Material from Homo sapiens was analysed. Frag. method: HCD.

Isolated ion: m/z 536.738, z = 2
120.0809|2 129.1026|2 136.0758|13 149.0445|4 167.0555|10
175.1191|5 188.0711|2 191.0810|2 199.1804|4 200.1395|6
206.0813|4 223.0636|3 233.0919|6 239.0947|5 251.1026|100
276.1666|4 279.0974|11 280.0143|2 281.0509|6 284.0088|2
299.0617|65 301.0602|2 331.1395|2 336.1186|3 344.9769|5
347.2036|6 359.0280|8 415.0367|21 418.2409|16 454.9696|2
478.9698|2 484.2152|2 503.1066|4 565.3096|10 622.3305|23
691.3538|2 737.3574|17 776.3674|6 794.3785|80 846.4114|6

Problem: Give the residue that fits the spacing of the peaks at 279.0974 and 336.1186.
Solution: The residue mass of glycine (G) is 57.0215, which matches the gap of 57.0212.

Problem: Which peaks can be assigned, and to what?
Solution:
y1 175.1191
y2 276.1666
y3 347.2036
y4 418.2409
y5 565.3096
y6 622.3305
y7 737.3574
y8 794.3785
b2 279.0974
b3 336.1186
y8-H2O 776.3674
a2 251.1026
Imm-F 120.0809
Imm-Y 136.0758

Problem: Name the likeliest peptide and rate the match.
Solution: DYGN(deam)GFAATR, very high, 99%